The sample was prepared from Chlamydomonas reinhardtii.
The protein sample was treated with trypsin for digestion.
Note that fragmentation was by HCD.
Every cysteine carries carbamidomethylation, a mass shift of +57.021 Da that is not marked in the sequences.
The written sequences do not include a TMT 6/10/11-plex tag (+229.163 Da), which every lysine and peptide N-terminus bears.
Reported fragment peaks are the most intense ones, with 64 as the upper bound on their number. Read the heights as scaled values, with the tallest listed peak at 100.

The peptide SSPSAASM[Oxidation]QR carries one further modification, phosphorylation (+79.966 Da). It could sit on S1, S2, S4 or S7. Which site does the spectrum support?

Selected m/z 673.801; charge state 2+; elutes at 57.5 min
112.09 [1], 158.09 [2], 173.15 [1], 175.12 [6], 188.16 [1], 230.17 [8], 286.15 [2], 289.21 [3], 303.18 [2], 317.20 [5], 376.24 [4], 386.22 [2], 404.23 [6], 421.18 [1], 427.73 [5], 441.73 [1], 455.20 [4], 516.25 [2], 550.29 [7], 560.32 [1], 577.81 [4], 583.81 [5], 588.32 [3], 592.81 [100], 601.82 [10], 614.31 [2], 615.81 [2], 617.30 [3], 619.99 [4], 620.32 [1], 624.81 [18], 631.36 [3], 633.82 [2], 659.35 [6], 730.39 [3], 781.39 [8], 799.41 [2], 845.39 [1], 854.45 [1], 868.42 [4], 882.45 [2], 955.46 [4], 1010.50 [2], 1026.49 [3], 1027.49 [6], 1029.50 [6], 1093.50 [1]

The ion evidence from b4+ at 588.32, b5+ at 659.35 and b6+ at 730.39 matches a modified S7 and not a modification on S4. The ions b2+ at 404.23, b5+ at 659.35 and b6+ at 730.39 fit S7 and not S2. Supporting ion data: b1+ at 317.20, b2+ at 404.23 and b5+ at 659.35. Fit: S7, not S1. The site turns out to be S7: SSPSAAS[Phospho]M[Oxidation]QR.

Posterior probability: 0.99
Peaks accounted for: imm R-NH3 = 112.09; y1-NH3+ = 158.09; y1+ = 175.12; whole tag = 230.17; y2-NH3+ = 286.15; a1+ = 289.21; y2+ = 303.18; b1+ = 317.20; a2+ = 376.24; b2+ = 404.23; a4+ = 560.32; b4+ = 588.32; prec-H3PO4++ = 624.81; a5+ = 631.36; b5+ = 659.35; b6+ = 730.39; b7-H3PO4+ = 799.41; y8-H3PO4+ = 845.39